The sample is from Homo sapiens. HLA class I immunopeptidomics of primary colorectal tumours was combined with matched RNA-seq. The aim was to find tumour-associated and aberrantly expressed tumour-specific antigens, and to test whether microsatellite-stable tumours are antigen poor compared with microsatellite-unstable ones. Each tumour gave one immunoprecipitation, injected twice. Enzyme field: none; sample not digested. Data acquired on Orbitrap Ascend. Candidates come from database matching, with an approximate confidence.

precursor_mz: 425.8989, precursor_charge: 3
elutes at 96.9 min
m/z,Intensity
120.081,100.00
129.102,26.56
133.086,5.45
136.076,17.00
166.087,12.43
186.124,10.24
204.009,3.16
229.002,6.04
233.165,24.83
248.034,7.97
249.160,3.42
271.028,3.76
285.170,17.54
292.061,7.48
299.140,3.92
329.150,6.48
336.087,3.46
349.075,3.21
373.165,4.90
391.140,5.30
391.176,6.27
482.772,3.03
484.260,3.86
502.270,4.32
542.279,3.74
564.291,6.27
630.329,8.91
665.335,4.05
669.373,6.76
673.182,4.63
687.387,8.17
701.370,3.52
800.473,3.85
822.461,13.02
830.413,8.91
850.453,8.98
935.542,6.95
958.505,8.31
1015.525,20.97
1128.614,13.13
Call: FLGKEMKLYF
Confidence: almost certain
Mods: none; Mass error: +1.2 ppm; Explained intensity: 55%; Backbone bonds with an ion: 7 of 9; From protein: Calcipressin-1 (RCAN1, P53805); Position in protein: 131-140; Organism: Homo sapiens; Observed mass: 1274.675 Da; Order not shown by the fragments: M6-L8
Assignments: y1 = 166.087; y2 = 329.150; y5 = 701.370; y6 = 830.413; y7 = 958.505; y8 = 1015.525; y9 = 1128.614; a2 = 233.165; int GK = 186.124; int EMKL = 502.270; imm F = 120.081; imm Y = 136.076